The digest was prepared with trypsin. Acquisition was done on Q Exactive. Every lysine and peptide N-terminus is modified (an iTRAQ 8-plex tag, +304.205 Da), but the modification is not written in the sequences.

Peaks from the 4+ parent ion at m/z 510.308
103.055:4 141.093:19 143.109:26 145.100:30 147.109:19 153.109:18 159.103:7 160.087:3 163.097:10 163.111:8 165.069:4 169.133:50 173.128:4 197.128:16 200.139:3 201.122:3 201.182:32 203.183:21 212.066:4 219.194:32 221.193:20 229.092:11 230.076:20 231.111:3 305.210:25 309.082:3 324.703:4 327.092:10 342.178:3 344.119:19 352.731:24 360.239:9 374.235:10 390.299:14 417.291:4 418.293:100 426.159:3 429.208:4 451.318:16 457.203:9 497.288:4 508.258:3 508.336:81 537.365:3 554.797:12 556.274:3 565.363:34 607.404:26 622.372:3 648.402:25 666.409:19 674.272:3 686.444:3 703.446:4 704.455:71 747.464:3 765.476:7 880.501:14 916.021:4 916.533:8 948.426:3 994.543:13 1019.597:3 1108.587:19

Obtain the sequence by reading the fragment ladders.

Given a precursor m/z of 510.308 and a charge of 4+, the neutral mass equals 2037.203 Da.

y series (read from the C-terminus; start 19.018, water plus a proton):
y1 451.318: +432.300 = K(+304.21)
y2 508.336: +57.018 = G
y3 607.404: +99.068 = V
y4 704.455: +97.051 = P
MH+ exceeds the last y ion by 1333.76, corresponding to a stretch that the mass alone does not identify

We read the b series from the N-terminus, starting from a proton (1.007):
b1 418.293: +417.286 = L/I with the terminal +304.21
b2 565.363: +147.070 = F
b3 666.409: +101.046 = T
b4 765.476: +99.067 = V
b5 880.501: +115.025 = D
b6 994.543: +114.042 = N
b7 1108.587: +114.044 = N

Between the cleavages of b 1108.587 and y 704.455, by the precursor mass: 226.18 = maybe L/I + L/I

These singly charged ions give only part of the sequence: LFTVDNN{226.18}PVGK. Mass does not tell L from I, so L stands for either.

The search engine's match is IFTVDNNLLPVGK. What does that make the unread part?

LL weighs 226.168, for the gap of 226.18.
Calculated mass 2037.208 Da; observed 2037.203 Da.

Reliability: 0.99
Fragment ions: 451.318 is y1, 508.336 is y2, 607.404 is y3, 704.455 is y4, 352.731 is y4^2, 418.293 is b1, 565.363 is b2, 666.409 is b3, 765.476 is b4, 880.501 is b5, 994.543 is b6, 1108.587 is b7, 686.444 is y4-H2O, 648.402 is b3-H2O, 747.464 is b4-H2O, 390.299 is a1, 537.365 is a2, 1019.597 is parent^2, 169.133 is int(PV-CO), 173.128 is int(TV-CO), 197.128 is int(PV), 201.122 is int(TV), 229.092 is int(NN), 230.076 is int(DN), 344.119 is int(DNN), 457.203 is int(DNNL), 305.210 is intact tag